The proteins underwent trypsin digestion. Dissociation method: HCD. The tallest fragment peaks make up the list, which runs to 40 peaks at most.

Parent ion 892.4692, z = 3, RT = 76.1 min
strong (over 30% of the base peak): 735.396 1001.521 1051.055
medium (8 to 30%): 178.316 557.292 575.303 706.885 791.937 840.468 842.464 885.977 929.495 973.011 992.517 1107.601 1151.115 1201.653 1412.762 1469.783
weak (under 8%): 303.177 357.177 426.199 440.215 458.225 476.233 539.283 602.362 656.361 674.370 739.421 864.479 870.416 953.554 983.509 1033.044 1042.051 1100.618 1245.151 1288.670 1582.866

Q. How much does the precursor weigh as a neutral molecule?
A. 2674.386 Da, where the mass equals 3 times (m/z − 1.00728).

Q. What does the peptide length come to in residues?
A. Peptide length = 27 residues.

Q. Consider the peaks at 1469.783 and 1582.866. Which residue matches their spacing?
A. gap=113.083; residue=leucine or isoleucine (L/I); residue mass=113.084

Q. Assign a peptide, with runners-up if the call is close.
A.
- VSSTSLVGSSSTIGPNTFITHSVLGAR (0.99)

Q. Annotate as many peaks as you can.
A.
| m/z | ion |
|---|---|
| 1001.521 | y20++ |
| 1051.055 | y21++ |
| 735.396 | y14++ |
| 1469.783 | y14 |
| 973.011 | y19++ |
| 929.495 | y18++ |
| 1412.762 | y13 |
| 885.977 | y17++ |
| 1151.115 | y23++ |
| 1107.601 | y22++ |
| 706.885 | y13++ |
| 840.468 | y8 |
| 791.937 | y15++ |
| 557.292 | b6-H2O |
| 992.517 | y20-H2O++ |
| 575.303 | b6 |
| 842.464 | y16++ |
| 953.554 | y9 |
| 1042.051 | y21-H2O++ |
| 1288.670 | y26++ |
| 602.362 | y6 |
| 1100.618 | y10 |
| 739.421 | y7 |
| 1245.151 | y25++ |
| 1582.866 | y15 |
| 674.370 | b7 |
| 656.361 | b7-H2O |
| 303.177 | y3 |
| 357.177 | b4-H2O |

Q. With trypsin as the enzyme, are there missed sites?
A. None.

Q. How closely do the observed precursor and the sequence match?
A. By calculation the m/z is 892.4715, which means an error of -2.6 ppm.